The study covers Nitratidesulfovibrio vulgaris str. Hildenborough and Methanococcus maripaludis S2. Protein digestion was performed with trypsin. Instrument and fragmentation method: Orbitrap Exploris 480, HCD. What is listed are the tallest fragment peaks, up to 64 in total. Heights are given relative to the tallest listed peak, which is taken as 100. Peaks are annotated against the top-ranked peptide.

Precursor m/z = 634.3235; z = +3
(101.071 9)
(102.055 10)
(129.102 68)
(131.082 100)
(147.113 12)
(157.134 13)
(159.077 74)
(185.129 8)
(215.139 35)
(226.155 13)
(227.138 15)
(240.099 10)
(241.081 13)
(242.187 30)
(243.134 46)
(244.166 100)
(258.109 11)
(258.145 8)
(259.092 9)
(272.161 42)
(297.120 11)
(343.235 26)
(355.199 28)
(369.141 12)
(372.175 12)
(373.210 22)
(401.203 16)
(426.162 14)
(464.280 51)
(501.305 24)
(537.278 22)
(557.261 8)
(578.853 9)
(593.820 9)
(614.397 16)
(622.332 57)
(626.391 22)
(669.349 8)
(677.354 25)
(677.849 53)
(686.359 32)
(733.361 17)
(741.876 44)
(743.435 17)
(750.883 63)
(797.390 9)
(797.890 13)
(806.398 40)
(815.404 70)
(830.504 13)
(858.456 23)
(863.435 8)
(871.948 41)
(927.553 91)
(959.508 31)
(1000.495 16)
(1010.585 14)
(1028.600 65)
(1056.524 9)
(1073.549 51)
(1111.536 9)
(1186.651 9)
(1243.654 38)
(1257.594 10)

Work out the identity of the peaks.
147.11: y1, 244.17: y2, 373.21: y3, 501.31: y4, 743.44: y6, 858.46: y7, 959.51: y8, 1073.55: y9, 537.28: y9^2, 593.82: y10^2, 1243.65: y11, 622.33: y11^2, 686.36: y12^2, 750.88: y13^2, 815.40: y14^2, 871.95: y15^2, 159.08: b2, 272.16: b3, 401.20: b4, 129.10: y1-H2O, 226.16: y2-H2O, 227.14: y2-NH3, 355.20: y3-H2O, 1056.52: y9-NH3, 677.35: y12-H2O^2, 677.85: y12-NH3^2, 741.88: y13-H2O^2, 806.40: y14-H2O^2, 863.44: y15-NH3^2, 131.08: a2, 157.13: internal AL-CO, 185.13: internal AL, 215.14: internal LE-CO, 240.10: internal EQ-H2O, 241.08: internal EE-H2O, 242.19: internal IK, 243.13: internal LE, 258.11: internal EQ, 258.15: internal KE, 259.09: internal EE, 372.18: internal LEE, 101.07: immonium Q, 102.06: immonium E

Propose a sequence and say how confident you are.
SALEEQGLNTDEIKEPK (confident, 99%)